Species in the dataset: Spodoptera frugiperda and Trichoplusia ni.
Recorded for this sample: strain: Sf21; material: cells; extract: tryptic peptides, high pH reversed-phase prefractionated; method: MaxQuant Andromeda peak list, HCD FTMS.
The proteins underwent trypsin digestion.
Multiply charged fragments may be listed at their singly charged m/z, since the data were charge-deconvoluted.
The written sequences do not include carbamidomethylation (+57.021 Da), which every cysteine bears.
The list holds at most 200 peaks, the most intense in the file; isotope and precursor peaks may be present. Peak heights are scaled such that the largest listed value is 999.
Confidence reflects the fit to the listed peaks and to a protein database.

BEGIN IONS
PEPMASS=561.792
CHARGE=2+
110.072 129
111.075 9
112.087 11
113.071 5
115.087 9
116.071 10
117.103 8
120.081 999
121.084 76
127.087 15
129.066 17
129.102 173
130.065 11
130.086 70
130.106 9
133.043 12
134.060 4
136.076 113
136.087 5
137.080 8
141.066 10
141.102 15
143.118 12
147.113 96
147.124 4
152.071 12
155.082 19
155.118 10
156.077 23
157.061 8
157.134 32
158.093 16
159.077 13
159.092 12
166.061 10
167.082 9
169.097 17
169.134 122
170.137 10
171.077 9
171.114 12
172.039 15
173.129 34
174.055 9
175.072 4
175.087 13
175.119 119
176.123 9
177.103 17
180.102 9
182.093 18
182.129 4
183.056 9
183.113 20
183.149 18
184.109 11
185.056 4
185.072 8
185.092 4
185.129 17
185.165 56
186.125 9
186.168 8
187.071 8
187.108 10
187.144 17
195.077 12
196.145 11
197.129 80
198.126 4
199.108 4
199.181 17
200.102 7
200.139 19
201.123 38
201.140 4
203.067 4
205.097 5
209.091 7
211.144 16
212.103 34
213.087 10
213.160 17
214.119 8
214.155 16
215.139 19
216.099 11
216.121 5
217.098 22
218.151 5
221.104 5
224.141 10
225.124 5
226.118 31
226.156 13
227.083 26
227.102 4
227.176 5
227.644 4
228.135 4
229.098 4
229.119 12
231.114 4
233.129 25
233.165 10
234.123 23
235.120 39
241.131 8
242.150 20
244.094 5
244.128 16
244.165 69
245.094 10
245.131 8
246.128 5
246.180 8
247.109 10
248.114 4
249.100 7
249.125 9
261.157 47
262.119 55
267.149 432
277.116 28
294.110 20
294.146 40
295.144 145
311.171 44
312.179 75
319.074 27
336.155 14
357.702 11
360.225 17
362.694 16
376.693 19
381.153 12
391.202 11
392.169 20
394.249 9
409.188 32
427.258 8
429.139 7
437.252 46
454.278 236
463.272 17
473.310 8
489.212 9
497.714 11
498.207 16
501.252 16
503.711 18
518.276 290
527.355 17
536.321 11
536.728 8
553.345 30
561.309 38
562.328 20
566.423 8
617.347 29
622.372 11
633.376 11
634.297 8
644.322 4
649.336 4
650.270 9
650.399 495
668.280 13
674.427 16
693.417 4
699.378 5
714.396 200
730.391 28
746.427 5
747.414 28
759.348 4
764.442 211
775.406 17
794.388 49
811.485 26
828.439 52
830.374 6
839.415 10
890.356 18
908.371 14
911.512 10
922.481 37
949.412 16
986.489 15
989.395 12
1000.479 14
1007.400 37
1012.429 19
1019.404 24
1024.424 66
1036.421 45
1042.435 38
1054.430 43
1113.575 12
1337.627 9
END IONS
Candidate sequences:
#1 FFNPVPVM[Oxidation]R (95%)
Share of listed intensity explained: 50%; Bond coverage: 5 of 8; Neutral mass: 1121.569 Da; Order not shown by the fragments: P6-M8
Identified fragments:
  112.09 imm R-17
  120.08 imm F
  121.08 imm F 13C
  158.09 y1-17
  175.12 y1
  176.12 y1 13C
  267.15 a2
  295.14 b2
  311.17 internal NPV
  357.70 y6^2
  409.19 b3
  454.28 y4-64
  489.21 b4-17
  501.25 y4-17
  518.28 y4
  553.35 y5-64
  617.35 y5
  650.40 y6-64
  714.40 y6
  764.44 y7-64
  828.44 y7
  911.51 y8-64